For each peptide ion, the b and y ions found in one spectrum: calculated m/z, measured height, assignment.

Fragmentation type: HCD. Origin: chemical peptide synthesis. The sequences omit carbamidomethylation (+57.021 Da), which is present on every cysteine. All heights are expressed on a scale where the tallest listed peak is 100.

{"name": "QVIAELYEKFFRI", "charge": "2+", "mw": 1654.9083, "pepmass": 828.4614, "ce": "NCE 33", "data": [[1428.789, 78, "y11"], [1315.704, 100, "y10"], [1244.667, 51, "y9"], [1115.625, 60, "y8"], [1002.541, 87, "y7"], [839.477, 37, "y6"], [764.432, 5, "y12 2+"], [762.914, 17, "b12 2+"], [714.898, 25, "y11 2+"], [710.435, 34, "y5"], [658.356, 24, "y10 2+"], [654.382, 4, "b6"], [622.837, 4, "y9 2+"], [582.340, 29, "y4"], [558.316, 11, "y8 2+"], [541.298, 10, "b5"], [501.774, 4, "y7 2+"], [435.271, 12, "y3"], [412.255, 6, "b4"], [341.218, 24, "b3"], [288.203, 9, "y2"], [228.134, 80, "b2"], [132.102, 3, "y1"]]}

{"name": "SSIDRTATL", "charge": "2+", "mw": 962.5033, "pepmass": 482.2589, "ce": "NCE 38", "data": [[876.479, 17, "y8"], [832.416, 13, "b8"], [789.446, 75, "y7"], [731.368, 27, "b7"], [676.362, 100, "y6"], [660.331, 17, "b6"], [561.336, 28, "y5"], [559.283, 14, "b5"], [403.182, 1, "b4"], [233.150, 29, "y2"], [175.071, 28, "b2"], [132.102, 38, "y1"]]}

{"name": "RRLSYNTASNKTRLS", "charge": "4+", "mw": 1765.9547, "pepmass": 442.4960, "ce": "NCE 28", "data": [[805.453, 15, "y7"], [718.421, 15, "y6"], [646.347, 6, "b11 2+"], [604.378, 24, "y5"], [582.299, 44, "b10 2+"], [546.294, 6, "y10 2+"], [525.278, 59, "b9 2+"], [516.950, 6, "b13 3+"], [489.272, 3, "y9 2+"], [481.762, 62, "b8 2+"], [476.283, 100, "y4"], [464.916, 3, "b12 3+"], [446.243, 71, "b7 2+"], [438.749, 91, "y8 2+"], [431.234, 3, "b11 3+"], [403.230, 15, "y7 2+"], [395.720, 26, "b6 2+"], [375.235, 9, "y3"], [359.714, 12, "y6 2+"], [350.521, 3, "b9 3+"], [338.698, 6, "b5 2+"], [302.692, 12, "y5 2+"], [106.050, 3, "y1"]]}

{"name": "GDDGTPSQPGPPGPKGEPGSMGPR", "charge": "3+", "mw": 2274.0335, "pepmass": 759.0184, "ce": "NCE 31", "data": [[1517.753, 3, "y16"], [1363.679, 2, "y14"], [1266.626, 4, "y13"], [1169.573, 2, "y12"], [1112.552, 3, "y11"], [965.976, 2, "y20 2+"], [915.452, 42, "y19 2+"], [887.404, 3, "y9"], [866.925, 6, "y18 2+"], [823.409, 2, "y17 2+"], [759.380, 100, "y16 2+"], [710.854, 7, "y15 2+"], [701.340, 8, "y7"], [682.343, 21, "y14 2+"], [633.817, 3, "y13 2+"], [446.152, 5, "b5"], [351.174, 1, "y7 2+"], [345.104, 2, "b4"], [329.193, 1, "y3"], [288.083, 4, "b3"], [173.056, 4, "b2"]]}

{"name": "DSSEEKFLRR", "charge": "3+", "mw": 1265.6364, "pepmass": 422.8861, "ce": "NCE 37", "data": [[719.468, 2, "y5"], [591.373, 10, "y4"], [576.312, 24, "y9 2+"], [532.796, 100, "y8 2+"], [489.280, 43, "y7 2+"], [444.304, 6, "y3"], [424.759, 54, "y6 2+"], [360.237, 43, "y5 2+"], [331.220, 3, "y2"], [296.190, 11, "y4 2+"], [222.656, 2, "y3 2+"], [203.066, 11, "b2"], [175.119, 63, "y1"]]}

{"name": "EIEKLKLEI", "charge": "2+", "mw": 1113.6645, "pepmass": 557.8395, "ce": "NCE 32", "data": [[983.577, 9, "b8"], [872.545, 36, "y7"], [854.535, 30, "b7"], [743.503, 26, "y6"], [741.451, 28, "b6"], [615.408, 22, "y5"], [613.356, 13, "b5"], [502.324, 26, "y4"], [493.318, 9, "y8 2+"], [492.292, 25, "b8 2+"], [427.771, 11, "b7 2+"], [371.229, 12, "b6 2+"], [261.145, 5, "y2"], [243.134, 100, "b2"], [132.102, 22, "y1"]]}

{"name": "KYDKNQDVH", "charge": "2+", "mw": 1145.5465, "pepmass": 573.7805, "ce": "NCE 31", "data": [[1018.459, 22, "y8"], [991.484, 40, "b8"], [892.416, 37, "b7"], [855.396, 21, "y7"], [740.369, 11, "y6"], [612.274, 9, "y5"], [535.287, 9, "b4"], [509.733, 9, "y8 2+"], [498.231, 6, "y4"], [407.193, 10, "b3"], [370.172, 6, "y3"], [292.166, 6, "b2"], [255.145, 52, "y2"], [156.077, 100, "y1"]]}

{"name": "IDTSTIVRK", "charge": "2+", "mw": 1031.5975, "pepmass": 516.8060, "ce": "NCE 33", "data": [[515.366, 47, "y4"], [460.264, 13, "y8 2+"], [402.751, 22, "y7 2+"], [402.282, 41, "y3"], [352.227, 14, "y6 2+"], [330.166, 11, "b3"], [308.711, 12, "y5 2+"], [303.214, 18, "y2"], [229.118, 100, "b2"], [147.113, 37, "y1"]]}

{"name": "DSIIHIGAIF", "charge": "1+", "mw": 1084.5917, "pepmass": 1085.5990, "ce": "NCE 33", "data": [[970.572, 2, "y9"], [920.520, 11, "b9"], [807.436, 29, "b8"], [770.456, 2, "y7"], [736.399, 21, "b7"], [679.377, 34, "b6"], [657.372, 25, "y6"], [566.293, 100, "b5"], [429.234, 12, "b4"], [316.150, 20, "b3"], [166.086, 2, "y1"]]}

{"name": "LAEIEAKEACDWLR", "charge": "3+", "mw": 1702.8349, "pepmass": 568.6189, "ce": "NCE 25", "data": [[1148.552, 1, "y9"], [1077.515, 1, "y8"], [949.420, 5, "y7"], [820.377, 4, "y6"], [795.883, 55, "y13 2+"], [760.364, 100, "y12 2+"], [749.340, 4, "y5"], [695.843, 41, "y11 2+"], [639.301, 29, "y10 2+"], [589.309, 4, "y4"], [574.779, 17, "y9 2+"], [556.298, 1, "b5"], [539.261, 5, "y8 2+"], [474.282, 5, "y3"], [427.255, 2, "b4"], [314.171, 15, "b3"], [288.203, 1, "y2"], [185.128, 28, "b2"], [175.119, 2, "y1"]]}

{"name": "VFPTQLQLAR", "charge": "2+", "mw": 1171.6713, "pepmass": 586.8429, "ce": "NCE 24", "data": [[927.530, 11, "b8"], [926.542, 30, "y8"], [829.489, 3, "y7"], [728.441, 4, "y6"], [600.383, 3, "y5"], [537.309, 7, "y9 2+"], [487.299, 2, "y4"], [463.775, 100, "y8 2+"], [247.144, 9, "b2"]]}

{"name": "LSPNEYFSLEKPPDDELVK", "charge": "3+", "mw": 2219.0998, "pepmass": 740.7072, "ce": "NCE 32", "data": [[1516.789, 3, "y13"], [1369.721, 7, "y12"], [1282.689, 3, "y11"], [1169.605, 8, "y10"], [1054.015, 4, "y18 2+"], [1040.562, 12, "y9"], [1037.504, 2, "b18 2+"], [1010.499, 17, "y17 2+"], [961.973, 15, "y16 2+"], [938.425, 1, "b8"], [912.467, 100, "y8"], [904.951, 9, "y15 2+"], [851.393, 4, "b7"], [840.430, 11, "y14 2+"], [815.415, 21, "y7"], [758.898, 12, "y13 2+"], [718.362, 3, "y6"], [703.354, 2, "b12 2+"], [685.364, 8, "y12 2+"], [641.848, 1, "y11 2+"], [603.335, 9, "y5"], [585.306, 2, "y10 2+"], [520.785, 7, "y9 2+"], [488.308, 9, "y4"], [456.737, 45, "y8 2+"], [408.211, 2, "y7 2+"], [359.265, 5, "y3"], [246.181, 12, "y2"], [201.123, 22, "b2"], [147.113, 16, "y1"]]}